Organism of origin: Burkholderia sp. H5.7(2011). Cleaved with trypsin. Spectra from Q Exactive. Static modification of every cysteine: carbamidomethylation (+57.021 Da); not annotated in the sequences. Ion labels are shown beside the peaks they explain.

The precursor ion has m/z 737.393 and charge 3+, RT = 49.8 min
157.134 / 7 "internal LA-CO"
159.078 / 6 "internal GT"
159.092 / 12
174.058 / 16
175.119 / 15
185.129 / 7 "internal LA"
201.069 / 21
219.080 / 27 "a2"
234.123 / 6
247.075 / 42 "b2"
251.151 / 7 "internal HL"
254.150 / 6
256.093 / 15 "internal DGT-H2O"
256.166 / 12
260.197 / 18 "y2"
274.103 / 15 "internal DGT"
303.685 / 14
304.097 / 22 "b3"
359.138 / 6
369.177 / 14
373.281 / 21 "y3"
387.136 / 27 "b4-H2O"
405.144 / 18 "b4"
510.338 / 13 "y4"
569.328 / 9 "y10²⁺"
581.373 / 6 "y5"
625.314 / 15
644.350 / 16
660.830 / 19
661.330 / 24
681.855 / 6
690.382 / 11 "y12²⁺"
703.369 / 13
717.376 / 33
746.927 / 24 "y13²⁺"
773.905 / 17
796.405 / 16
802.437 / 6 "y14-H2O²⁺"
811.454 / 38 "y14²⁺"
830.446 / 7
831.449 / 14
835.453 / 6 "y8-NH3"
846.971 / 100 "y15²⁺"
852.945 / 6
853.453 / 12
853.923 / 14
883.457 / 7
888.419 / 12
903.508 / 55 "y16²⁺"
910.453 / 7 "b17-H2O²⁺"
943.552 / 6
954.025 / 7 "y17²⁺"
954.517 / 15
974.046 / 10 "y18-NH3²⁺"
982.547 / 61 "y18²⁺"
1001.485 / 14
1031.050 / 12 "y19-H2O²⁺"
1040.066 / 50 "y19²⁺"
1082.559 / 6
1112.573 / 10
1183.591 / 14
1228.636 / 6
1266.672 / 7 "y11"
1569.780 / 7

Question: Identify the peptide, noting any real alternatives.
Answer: MDGTLAELLEERDGVAHLLK [almost certain, 99%]

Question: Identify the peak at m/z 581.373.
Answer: Ion: y5. m/z: 581.373. Corresponds to the last 5 residues (AHLLK), charge 1+.